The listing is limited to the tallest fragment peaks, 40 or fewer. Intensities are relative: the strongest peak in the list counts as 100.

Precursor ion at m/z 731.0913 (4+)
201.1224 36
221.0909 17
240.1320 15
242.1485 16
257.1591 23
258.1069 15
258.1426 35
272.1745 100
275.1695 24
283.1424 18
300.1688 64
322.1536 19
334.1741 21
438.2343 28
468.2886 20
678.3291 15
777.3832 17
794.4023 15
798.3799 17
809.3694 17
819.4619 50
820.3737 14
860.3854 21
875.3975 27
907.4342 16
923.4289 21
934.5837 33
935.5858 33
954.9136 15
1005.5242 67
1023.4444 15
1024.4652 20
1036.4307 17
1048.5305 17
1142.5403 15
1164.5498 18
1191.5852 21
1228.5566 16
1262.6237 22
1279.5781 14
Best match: IWYGIATAHDLEAHDGM(+15.99)TEENLYQK
How sure: highly likely
Modified residues: oxidation on M17 | Chemical formula: C129H189N33O43S | Error: +0.8 ppm | Share of listed intensity explained: 43% | Cleavages seen: 8 of 24 | Source protein: Photosystem I P700 chlorophyll a apoprotein A2 (psaB, A0T0M7) | Location: 21-45 | Taxon: Phaeodactylum tricornutum
Peak labels: 275.1695 -> y(2); 438.2343 -> y(3); 794.4023 -> y(6); 1228.5566 -> y(10); 954.9136 -> y(16)++; 1023.4444 -> y(17)++; 820.3737 -> y(22)+++; 300.1688 -> b(2); 257.1591 -> y(2)-H2O; 258.1426 -> y(2)-NH3; 777.3832 -> y(6)-NH3; 1164.5498 -> y(10)-CH4SO; 1279.5781 -> y(11)-CH4SO; 272.1745 -> a(2); 242.1485 -> int(GIA); 334.1741 -> int(YGI)

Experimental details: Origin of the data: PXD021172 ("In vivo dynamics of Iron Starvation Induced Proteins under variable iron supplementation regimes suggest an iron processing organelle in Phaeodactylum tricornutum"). Taxonomy: Phaeodactylum tricornutum. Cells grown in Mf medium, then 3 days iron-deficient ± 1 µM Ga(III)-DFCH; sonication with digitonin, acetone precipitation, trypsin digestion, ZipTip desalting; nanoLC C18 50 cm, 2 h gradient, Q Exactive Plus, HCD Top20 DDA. Sample conditions: material: cells. Protein cleavage by trypsin. MS used: Q Exactive Plus.